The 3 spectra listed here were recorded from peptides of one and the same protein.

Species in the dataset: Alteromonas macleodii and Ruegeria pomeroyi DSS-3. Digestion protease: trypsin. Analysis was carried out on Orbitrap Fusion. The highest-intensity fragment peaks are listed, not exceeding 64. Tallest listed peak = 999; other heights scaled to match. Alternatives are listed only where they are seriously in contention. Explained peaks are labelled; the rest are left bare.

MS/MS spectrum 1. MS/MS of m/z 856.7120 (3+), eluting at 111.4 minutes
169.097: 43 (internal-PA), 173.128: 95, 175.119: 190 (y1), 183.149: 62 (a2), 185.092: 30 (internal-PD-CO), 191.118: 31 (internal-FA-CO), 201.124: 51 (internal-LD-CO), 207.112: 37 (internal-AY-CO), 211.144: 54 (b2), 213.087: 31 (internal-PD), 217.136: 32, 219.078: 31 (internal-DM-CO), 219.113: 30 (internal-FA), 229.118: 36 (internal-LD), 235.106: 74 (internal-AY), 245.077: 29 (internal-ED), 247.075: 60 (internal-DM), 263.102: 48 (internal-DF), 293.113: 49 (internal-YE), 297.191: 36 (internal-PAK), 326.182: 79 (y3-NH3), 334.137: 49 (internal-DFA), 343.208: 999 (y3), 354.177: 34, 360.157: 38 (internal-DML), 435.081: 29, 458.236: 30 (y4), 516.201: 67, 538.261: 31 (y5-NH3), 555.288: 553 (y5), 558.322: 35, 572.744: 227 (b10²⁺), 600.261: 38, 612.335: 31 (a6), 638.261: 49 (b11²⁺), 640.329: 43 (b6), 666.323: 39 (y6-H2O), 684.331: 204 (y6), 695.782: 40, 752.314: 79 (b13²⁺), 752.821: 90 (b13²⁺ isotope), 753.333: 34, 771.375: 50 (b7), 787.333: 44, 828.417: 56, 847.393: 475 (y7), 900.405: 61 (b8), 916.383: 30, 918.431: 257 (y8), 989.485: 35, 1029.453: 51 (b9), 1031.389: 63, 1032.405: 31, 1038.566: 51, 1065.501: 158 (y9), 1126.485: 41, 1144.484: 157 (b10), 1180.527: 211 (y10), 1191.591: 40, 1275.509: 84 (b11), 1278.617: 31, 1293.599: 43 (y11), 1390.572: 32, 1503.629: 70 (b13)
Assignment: LPAKDDMEEDMLDFAYEPDPAR
Estimated confidence: secure, 99%

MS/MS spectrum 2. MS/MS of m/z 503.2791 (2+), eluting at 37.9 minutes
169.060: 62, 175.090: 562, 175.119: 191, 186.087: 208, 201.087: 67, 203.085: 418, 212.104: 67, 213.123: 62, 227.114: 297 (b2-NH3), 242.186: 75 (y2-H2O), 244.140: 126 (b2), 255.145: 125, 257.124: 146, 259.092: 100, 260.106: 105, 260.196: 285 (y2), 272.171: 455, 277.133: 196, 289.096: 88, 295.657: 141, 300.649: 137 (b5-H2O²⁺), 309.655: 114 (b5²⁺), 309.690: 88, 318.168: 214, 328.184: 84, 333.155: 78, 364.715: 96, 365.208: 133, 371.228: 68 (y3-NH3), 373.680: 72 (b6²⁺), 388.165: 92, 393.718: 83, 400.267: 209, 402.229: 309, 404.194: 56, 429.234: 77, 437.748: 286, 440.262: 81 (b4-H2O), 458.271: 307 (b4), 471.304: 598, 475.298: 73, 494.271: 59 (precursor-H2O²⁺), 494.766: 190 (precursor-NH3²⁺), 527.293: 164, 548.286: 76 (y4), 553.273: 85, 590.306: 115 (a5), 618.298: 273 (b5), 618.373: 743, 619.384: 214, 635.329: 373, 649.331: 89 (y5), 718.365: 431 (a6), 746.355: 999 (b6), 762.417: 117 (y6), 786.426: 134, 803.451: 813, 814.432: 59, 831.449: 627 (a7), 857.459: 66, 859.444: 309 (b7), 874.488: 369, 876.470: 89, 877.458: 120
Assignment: SRLTC(cam)QLK
Estimated confidence: secure, 99%
Further peaks fit a co-eluting peptide: MAGQFAKPR/2 at m/z 503.27, with 175.12 -> y1, 203.09 -> b2, 260.11 -> b3, 272.17 -> y2, 388.17 -> b4, 400.27 -> y3, 471.30 -> y4, 618.37 -> y5, 803.45 -> y7, 874.49 -> y8

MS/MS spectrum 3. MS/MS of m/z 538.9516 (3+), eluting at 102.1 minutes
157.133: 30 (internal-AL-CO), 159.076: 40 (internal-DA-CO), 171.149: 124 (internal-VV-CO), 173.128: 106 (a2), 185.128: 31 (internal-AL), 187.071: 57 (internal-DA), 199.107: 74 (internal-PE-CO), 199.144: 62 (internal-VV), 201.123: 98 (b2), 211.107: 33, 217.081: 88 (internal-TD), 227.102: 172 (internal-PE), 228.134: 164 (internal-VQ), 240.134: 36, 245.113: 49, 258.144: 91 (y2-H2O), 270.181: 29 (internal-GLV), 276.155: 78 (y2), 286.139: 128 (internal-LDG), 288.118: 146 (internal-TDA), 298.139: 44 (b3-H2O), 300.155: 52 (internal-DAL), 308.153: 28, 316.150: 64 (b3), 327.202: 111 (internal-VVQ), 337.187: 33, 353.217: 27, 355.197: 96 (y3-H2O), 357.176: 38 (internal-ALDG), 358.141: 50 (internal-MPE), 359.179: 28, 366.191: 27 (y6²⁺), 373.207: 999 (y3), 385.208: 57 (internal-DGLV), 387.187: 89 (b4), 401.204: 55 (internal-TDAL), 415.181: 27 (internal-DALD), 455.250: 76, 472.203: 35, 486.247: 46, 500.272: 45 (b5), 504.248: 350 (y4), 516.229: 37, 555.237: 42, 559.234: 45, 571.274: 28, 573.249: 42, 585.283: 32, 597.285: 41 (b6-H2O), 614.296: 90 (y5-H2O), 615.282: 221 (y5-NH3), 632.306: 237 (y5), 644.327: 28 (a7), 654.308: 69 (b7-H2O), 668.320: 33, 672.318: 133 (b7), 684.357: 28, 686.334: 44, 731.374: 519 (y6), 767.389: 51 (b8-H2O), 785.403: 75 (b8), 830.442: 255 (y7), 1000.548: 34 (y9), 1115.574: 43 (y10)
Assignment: VTDALDGLVVQMPEK
Estimated confidence: secure, 99%

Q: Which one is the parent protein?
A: Iron-sulfur cluster-binding protein (SPO1348, Q5LTR5, Ruegeria pomeroyi).

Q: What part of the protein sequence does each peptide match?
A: LPAKDDMEEDMLDFAYEPDPAR (61-82), SRLTCQLK (83-90), VTDALDGLVVQMPEK (91-105).

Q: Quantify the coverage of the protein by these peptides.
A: In residues: 45 of 107, or 42%.